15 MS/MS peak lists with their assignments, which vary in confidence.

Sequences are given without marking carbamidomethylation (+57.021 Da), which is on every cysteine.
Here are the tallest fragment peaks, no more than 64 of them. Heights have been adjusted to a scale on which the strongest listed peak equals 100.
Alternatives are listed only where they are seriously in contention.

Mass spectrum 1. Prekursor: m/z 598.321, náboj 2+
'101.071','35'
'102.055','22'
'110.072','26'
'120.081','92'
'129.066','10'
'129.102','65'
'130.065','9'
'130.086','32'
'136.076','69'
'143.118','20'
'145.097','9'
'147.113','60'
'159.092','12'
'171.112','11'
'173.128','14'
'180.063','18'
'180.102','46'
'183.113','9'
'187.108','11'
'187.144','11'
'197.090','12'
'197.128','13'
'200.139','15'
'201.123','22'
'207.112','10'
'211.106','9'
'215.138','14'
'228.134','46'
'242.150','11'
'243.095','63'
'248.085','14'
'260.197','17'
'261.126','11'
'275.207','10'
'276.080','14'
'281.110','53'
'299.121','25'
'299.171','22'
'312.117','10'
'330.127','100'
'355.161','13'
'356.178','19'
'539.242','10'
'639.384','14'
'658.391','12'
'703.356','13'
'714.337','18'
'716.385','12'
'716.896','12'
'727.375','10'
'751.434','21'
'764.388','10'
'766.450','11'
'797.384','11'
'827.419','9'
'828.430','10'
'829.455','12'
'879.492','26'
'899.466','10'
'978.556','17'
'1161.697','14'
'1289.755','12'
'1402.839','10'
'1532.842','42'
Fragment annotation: none
First choice: unassigned

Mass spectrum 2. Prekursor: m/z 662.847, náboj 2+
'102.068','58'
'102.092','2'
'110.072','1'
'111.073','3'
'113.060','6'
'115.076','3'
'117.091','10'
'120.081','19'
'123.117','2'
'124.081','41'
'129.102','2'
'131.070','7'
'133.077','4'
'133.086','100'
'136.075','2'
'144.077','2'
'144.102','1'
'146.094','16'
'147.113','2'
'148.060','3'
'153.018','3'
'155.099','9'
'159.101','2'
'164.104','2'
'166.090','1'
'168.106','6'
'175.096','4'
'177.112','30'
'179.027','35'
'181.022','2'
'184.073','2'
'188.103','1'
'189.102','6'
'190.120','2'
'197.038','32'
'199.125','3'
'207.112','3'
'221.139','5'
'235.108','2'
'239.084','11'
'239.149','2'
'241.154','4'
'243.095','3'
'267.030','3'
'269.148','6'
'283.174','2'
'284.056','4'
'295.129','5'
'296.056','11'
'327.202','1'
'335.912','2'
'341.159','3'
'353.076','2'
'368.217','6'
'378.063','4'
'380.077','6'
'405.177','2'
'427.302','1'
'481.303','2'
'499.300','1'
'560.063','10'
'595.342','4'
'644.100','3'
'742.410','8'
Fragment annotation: none
First choice: unknown

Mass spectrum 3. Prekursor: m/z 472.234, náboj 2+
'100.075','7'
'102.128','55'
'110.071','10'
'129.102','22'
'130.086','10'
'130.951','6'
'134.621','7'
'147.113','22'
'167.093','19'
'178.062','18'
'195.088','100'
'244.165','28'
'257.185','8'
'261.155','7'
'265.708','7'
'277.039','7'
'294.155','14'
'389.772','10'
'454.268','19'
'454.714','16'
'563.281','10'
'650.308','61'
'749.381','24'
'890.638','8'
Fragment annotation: {"563.281": "y5", "650.308": "y6 +S", "749.381": "y7 +V", "195.088": "b2 +GH", "294.155": "b3 +V", "167.093": "a2", "110.071": "imm H"}
First choice: GHVSHGHGR
Match confidence: medium

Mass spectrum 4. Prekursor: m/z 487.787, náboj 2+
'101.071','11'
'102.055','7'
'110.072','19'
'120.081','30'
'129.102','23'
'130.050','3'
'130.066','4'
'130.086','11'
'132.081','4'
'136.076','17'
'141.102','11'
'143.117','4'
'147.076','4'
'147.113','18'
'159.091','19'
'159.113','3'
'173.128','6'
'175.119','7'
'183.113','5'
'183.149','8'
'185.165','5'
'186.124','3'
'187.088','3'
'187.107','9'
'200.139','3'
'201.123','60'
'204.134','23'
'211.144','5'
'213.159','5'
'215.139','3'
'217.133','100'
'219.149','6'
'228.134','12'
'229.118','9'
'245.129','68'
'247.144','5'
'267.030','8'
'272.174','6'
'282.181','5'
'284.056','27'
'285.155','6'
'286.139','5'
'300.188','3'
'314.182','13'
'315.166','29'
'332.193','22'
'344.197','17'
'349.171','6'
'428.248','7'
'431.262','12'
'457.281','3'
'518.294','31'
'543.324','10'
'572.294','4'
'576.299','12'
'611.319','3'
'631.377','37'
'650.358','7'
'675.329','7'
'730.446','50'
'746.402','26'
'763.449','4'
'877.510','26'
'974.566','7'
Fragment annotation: none
First choice: unassigned

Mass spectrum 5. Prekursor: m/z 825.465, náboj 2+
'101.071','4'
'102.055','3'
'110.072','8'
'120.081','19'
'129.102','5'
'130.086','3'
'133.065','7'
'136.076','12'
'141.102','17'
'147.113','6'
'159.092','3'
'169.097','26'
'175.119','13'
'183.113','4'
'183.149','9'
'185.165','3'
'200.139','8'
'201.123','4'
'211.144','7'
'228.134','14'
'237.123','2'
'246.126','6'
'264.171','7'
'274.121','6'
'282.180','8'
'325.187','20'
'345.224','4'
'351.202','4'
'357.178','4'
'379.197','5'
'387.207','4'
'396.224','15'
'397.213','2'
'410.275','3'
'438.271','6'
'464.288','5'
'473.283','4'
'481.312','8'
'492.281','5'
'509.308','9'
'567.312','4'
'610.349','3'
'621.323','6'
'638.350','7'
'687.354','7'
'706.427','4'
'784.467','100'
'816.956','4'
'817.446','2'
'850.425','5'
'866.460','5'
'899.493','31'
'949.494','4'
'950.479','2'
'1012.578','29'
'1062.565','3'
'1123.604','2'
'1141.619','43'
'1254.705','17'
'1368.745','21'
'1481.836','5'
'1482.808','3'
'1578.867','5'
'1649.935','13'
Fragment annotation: {"147.113": "y1 +K", "397.213": "y3 +SY", "638.350": "y5 +LQ", "228.134": "b2 +VQ", "899.493": "b8", "1012.578": "b9 +L", "129.102": "y1-H2O", "130.086": "y1-NH3", "379.197": "y3-H2O", "621.323": "y5-NH3", "610.349": "y10-H2O++", "396.224": "b4-NH3", "509.308": "b5-NH3", "200.139": "a2", "816.956": "prec-NH3++", "1649.935": "prec", "101.071": "imm Q", "102.055": "imm E", "136.076": "imm Y"}
First choice: VQKGLLMELLQSYK
Match confidence: very low

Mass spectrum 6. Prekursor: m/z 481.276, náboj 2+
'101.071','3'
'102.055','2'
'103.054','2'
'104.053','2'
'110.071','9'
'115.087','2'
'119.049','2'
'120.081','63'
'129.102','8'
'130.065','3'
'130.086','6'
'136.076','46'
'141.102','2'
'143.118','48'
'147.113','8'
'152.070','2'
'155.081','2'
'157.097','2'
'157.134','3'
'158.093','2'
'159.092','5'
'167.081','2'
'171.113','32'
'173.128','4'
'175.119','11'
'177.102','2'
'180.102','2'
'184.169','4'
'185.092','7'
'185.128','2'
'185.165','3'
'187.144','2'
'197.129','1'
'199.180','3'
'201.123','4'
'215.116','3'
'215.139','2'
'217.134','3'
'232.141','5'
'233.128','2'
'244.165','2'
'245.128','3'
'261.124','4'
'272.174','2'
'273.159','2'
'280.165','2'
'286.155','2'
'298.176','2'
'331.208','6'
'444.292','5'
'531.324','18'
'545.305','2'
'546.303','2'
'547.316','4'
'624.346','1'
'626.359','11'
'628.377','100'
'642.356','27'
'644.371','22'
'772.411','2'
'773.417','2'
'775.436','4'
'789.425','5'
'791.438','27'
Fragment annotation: none
First choice: no reliable match

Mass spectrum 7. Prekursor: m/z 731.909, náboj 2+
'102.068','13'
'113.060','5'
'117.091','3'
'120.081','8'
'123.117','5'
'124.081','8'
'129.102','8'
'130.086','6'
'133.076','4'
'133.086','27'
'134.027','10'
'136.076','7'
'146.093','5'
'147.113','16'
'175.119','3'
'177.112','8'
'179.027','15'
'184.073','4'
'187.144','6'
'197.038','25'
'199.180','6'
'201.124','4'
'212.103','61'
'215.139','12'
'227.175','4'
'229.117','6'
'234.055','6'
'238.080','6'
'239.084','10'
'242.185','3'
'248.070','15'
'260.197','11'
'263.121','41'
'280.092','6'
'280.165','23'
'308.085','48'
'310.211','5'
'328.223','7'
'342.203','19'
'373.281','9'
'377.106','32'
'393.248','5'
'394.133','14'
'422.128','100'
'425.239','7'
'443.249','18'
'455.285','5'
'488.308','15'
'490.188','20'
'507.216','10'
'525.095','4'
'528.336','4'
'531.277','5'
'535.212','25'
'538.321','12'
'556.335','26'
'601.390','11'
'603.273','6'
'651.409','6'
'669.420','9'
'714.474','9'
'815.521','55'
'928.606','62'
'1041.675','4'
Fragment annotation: none
First choice: unidentified

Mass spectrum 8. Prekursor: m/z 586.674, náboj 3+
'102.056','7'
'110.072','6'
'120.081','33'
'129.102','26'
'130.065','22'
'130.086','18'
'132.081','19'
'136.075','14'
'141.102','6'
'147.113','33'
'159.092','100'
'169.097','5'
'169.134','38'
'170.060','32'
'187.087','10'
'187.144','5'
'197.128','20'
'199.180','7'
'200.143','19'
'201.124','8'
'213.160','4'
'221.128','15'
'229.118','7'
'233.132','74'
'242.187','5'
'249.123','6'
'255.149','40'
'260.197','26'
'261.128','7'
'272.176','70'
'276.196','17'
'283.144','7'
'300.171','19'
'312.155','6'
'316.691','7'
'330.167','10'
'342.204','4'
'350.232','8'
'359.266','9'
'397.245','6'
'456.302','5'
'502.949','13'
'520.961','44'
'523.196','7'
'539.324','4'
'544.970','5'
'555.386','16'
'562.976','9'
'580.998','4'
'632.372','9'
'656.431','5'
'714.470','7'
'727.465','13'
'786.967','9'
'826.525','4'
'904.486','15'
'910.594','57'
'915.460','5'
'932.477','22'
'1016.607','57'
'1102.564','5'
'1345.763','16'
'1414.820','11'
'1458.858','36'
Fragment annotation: none
First choice: unassigned

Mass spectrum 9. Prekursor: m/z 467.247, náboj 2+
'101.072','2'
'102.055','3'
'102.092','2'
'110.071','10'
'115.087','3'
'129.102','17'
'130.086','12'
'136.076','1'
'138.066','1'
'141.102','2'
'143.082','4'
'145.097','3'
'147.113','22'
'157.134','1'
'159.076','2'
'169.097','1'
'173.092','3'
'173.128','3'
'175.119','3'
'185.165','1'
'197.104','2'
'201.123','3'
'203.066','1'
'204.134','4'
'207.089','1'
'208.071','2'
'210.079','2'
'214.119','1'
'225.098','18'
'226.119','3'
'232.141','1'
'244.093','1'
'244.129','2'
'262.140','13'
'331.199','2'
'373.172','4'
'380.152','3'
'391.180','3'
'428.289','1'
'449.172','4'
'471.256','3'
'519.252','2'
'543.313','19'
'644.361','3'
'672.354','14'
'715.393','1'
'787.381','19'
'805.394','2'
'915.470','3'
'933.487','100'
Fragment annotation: {"147.113": "y1 +K", "262.140": "y2 +D", "391.180": "y3 +E", "543.313": "b4", "672.354": "b5 +E", "787.381": "b6 +D", "129.102": "y1-H2O", "130.086": "y1-NH3", "244.129": "y2-H2O", "373.172": "y3-H2O", "644.361": "a5", "933.487": "prec", "102.055": "imm E"}
First choice: CRLLEDK
Match confidence: very low

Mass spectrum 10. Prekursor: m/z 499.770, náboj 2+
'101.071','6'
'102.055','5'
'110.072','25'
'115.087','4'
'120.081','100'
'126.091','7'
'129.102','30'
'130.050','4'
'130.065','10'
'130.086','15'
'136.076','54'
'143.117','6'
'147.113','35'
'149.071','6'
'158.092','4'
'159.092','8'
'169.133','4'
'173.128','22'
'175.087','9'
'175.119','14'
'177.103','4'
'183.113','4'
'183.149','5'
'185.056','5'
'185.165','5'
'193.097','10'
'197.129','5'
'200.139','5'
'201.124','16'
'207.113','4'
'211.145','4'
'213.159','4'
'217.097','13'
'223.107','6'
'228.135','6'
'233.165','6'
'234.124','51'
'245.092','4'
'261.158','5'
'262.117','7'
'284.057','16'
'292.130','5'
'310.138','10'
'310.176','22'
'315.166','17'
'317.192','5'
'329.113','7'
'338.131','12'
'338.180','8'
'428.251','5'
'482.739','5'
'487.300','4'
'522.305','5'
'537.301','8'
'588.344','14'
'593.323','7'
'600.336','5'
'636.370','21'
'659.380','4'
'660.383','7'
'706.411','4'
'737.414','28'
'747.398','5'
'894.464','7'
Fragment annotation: {"147.113": "y1 +K", "310.176": "y2 +Y", "537.301": "y4 +NL", "636.370": "y5 +V", "737.414": "y6 +T", "262.117": "b2 +NF", "129.102": "y1-H2O", "130.086": "y1-NH3", "245.092": "b2-NH3", "234.124": "a2", "173.128": "int(TV-CO)", "183.113": "int(TV-H2O)", "200.139": "int(NL-CO)", "201.124": "int(TV)", "228.135": "int(NL)", "315.166": "int(TVN)", "428.251": "int(TVNL)", "120.081": "imm F", "136.076": "imm Y"}
First choice: NFTVNLYK
Match confidence: fairly high
Molecular formula: C47H71N11O13 | Theoretical neutral mass: 997.5233 Da

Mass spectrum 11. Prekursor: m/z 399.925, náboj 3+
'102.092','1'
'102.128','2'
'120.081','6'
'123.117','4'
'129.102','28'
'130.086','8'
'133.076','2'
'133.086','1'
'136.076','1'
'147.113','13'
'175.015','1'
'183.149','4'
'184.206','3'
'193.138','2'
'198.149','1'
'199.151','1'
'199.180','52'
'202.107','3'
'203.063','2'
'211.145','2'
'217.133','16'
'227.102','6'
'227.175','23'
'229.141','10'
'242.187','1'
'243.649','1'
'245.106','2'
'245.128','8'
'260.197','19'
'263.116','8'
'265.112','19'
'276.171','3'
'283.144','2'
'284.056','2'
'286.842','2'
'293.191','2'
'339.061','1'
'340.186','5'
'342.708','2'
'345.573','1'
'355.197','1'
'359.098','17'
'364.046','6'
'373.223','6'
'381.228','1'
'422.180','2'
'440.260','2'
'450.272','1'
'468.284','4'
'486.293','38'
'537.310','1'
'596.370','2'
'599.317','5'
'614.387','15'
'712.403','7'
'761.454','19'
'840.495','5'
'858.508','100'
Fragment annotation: none
First choice: no reliable match

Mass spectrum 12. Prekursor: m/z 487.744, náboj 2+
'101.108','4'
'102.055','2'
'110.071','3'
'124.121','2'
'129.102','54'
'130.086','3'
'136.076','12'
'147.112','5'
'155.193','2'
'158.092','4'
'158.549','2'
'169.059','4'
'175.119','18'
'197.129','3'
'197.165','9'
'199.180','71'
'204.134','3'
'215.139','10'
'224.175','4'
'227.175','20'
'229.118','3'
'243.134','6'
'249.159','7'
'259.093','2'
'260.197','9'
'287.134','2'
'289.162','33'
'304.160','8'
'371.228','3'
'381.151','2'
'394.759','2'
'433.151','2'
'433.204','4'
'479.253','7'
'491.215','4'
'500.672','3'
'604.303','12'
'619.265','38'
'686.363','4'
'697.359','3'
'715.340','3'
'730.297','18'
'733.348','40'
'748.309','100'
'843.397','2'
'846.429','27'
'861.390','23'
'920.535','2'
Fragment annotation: {"175.119": "y1 +R", "304.160": "y2 +E", "433.204": "y3 +E", "619.265": "y5 +GE", "748.309": "y6 +E", "861.390": "y7 +L", "227.175": "b2 +LL", "158.092": "y1-NH3", "287.134": "y2-NH3", "730.297": "y6-H2O", "199.180": "a2", "215.139": "int(LE-CO)", "243.134": "int(LE)", "259.093": "int(EE)", "102.055": "imm E"}
First choice: LLEGEEER
Match confidence: fairly high
Molecular formula: C40H67N11O17 | Theoretical neutral mass: 973.4716 Da

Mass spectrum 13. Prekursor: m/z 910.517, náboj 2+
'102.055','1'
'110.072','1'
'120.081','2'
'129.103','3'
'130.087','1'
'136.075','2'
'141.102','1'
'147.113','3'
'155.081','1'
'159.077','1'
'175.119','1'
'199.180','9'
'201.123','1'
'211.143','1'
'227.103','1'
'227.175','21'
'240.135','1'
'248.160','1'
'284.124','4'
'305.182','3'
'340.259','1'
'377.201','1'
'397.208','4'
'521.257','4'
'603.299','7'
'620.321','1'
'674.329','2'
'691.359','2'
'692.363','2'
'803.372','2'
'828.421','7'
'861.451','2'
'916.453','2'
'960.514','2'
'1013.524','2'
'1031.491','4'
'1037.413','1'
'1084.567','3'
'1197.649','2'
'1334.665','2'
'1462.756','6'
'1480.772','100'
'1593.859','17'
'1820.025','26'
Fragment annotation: none
First choice: no peptide assigned

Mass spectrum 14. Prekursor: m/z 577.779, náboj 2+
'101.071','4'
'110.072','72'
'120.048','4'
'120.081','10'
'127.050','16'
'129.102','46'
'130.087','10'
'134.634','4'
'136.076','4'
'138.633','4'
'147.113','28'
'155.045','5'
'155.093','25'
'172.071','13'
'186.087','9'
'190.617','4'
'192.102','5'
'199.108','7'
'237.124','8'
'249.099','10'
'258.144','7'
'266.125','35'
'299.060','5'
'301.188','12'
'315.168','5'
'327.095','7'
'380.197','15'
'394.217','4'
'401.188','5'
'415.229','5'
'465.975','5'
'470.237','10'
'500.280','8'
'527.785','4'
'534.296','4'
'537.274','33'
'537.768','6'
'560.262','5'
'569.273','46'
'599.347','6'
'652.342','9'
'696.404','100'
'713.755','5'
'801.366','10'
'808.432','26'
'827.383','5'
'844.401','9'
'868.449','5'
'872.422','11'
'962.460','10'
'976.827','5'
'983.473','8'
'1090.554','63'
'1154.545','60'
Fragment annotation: none
First choice: unidentified

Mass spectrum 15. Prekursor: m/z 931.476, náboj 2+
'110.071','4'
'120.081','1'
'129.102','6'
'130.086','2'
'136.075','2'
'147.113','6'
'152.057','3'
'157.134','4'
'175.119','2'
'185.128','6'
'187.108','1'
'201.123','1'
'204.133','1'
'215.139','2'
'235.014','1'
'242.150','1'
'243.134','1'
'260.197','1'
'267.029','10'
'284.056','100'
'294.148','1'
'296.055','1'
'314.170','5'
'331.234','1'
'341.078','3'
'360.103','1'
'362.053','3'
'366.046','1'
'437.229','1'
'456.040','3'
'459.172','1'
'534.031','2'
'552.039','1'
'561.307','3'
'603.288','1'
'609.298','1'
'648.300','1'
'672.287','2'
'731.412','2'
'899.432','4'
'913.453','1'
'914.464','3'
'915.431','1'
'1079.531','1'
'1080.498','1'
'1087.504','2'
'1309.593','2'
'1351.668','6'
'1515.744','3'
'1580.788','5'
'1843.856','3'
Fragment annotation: none
First choice: none found

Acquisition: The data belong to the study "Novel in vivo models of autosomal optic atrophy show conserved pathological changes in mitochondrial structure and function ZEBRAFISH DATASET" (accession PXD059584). Species: Danio rerio. Digest: trypsin. Mass spectrometer: Q Exactive. Fragment m/z values are singly charged equivalents where a charge could be assigned, and as recorded otherwise.